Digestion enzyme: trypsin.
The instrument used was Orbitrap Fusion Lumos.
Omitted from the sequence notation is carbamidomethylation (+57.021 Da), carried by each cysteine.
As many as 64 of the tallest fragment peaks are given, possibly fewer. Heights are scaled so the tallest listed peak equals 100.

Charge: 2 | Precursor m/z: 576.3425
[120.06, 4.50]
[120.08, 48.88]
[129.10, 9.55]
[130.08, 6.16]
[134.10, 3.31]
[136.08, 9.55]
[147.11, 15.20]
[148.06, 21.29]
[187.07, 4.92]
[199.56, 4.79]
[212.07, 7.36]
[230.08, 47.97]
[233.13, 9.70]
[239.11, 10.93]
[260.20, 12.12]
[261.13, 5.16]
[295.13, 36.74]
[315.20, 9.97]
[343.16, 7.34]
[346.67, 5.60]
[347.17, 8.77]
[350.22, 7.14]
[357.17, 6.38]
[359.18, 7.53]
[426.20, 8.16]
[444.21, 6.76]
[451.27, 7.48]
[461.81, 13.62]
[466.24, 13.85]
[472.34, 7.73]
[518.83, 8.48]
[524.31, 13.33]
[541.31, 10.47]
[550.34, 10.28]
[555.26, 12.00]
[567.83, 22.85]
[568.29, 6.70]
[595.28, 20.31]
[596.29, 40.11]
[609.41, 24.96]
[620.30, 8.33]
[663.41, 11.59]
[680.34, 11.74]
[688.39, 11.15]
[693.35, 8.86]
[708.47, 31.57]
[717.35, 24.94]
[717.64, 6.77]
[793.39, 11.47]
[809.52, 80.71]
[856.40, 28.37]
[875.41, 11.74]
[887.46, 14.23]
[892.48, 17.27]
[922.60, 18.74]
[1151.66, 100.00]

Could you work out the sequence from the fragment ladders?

The precursor's neutral mass is 1150.670 Da, given m/z 576.3425 and charge 2+.

We read the y series from the C-terminus, starting from water plus a proton (19.018):
y1 147.11: +128.09 = K
y2 260.20: +113.09 = L/I
y4 472.34: +212.14 = a gap consistent with L/I + V
y5 609.41: +137.07 = H
y6 708.47: +99.06 = V
y7 809.52: +101.05 = T
y8 922.60: +113.08 = L/I
How far from the last y ion to MH+? 229.08 = a gap consistent with D + N

Series: b; read from: N-terminus; start: a proton (1.007):
b2 230.08: +229.07 = a gap consistent with D + N
b3 343.16: +113.08 = L/I
b4 444.21: +101.05 = T
b6 680.34: +236.13 = a gap consistent with H + V
b8 892.48: +212.14 = a gap consistent with L/I + V
Interval from the last b ion to the full peptide (MH+ less H2O): 241.19 = a gap consistent with K + L/I

Partial sequence: <229.07>LTVH<212.14>LK. Read L as L or I.

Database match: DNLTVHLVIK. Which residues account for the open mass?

229.07: DN, 229.070 by calculation
212.14: LV, 212.152 by calculation
Whole peptide: calculated 1150.671 Da, measured 1150.670.

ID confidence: 99%
Peaks accounted for: 147.11: y1 | 260.20: y2 | 472.34: y4 | 609.41: y5 | 708.47: y6 | 809.52: y7 | 922.60: y8 | 461.81: y8^2 | 518.83: y9^2 | 230.08: b2 | 343.16: b3 | 444.21: b4 | 680.34: b6 | 892.48: b8 | 129.10: y1-H2O | 130.08: y1-NH3 | 212.07: b2-H2O | 426.20: b4-H2O | 567.83: parent-NH3^2 | 350.22: internal-VHL